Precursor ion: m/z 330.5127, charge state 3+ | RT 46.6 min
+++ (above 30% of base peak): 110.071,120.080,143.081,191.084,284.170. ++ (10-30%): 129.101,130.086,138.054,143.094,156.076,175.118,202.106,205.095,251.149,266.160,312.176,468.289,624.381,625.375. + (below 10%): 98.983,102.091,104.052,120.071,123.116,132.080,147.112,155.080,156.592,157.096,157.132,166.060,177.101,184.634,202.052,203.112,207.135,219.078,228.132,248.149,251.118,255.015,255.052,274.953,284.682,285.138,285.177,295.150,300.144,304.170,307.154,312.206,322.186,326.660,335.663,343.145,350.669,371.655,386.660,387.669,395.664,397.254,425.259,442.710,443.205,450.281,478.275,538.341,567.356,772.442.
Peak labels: y1 +K = 147.112 | y2 +H = 284.170 | y3 +I = 397.254 | y4 +A = 468.289 | y5 +V = 567.356 | y6 +G = 624.381 | b2 +SM = 219.078 | y1-H2O = 129.101 | y1-NH3 = 130.086 | y2-H2O = 266.160 | y4-H2O = 450.281 | a2 = 191.084 | internal GVA = 228.132 | internal AIH = 322.186 | immonium M = 104.052 | immonium H = 110.071 | immonium F = 120.080
Top candidate: SMFGVAIHK, probability 0.99
Monoisotopic mass: 988.5164 Da
Precursor error: -0.2 ppm
Matched intensity: 44%
Cleavages seen: 7 of 8
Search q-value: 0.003
Measured neutral mass: 988.516 Da
Stretches of unproven order: S1-M2

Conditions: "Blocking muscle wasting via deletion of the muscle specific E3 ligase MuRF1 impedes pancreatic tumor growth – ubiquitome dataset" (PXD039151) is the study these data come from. Derived from Mus musculus. Sample details: material: tibialis anterior muscle (pooled); extract: diGly (K-ε-GG) ubiquitin remnant peptide enrichment. Digestion was done with trypsin. Spectra were recorded on Orbitrap Fusion Lumos using HCD fragmentation.